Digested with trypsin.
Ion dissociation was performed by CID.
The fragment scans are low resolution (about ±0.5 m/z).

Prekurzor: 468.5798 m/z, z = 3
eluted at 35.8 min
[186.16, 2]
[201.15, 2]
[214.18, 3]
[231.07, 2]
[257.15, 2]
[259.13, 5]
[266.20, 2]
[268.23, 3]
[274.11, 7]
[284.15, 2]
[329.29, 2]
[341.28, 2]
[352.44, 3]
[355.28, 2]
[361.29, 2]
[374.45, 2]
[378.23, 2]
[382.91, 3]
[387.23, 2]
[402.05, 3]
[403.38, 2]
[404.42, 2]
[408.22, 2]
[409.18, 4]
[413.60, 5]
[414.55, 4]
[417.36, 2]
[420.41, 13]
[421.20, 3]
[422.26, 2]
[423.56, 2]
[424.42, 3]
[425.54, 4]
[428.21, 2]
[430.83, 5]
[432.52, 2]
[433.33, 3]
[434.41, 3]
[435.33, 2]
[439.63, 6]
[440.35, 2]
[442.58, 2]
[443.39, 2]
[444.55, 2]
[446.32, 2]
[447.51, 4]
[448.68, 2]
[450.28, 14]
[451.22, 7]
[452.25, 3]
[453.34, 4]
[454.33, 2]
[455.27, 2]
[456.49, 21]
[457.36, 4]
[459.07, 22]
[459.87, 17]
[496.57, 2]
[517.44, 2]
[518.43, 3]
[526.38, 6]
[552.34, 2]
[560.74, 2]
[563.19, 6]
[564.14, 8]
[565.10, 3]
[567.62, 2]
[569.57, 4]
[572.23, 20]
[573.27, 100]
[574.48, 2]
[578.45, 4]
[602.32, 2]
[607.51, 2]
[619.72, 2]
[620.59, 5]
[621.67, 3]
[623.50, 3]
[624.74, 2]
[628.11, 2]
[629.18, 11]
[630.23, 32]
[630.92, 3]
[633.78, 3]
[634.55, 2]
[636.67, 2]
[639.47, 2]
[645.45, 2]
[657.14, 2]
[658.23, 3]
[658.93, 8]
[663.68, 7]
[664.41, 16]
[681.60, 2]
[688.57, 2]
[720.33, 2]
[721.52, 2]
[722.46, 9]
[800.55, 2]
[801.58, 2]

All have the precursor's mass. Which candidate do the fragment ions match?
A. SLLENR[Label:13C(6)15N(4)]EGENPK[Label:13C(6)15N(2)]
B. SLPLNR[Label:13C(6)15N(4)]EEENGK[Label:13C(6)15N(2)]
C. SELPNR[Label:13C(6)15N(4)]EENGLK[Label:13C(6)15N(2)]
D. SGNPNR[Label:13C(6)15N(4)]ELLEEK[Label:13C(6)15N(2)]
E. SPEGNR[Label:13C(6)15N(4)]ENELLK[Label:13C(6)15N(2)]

Candidate D: SGNPNR[Label:13C(6)15N(4)]ELLEEK[Label:13C(6)15N(2)]. The matched b and y ions number 9 for A, 5 for B, 4 for C, 13 for D and 6 for E.

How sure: 0.99
Assigned peaks:
284.15,y2+
526.38,y4+
573.27,y9++
630.23,y10++
658.93,y11++
259.13,b3+
459.07,y7-H2O++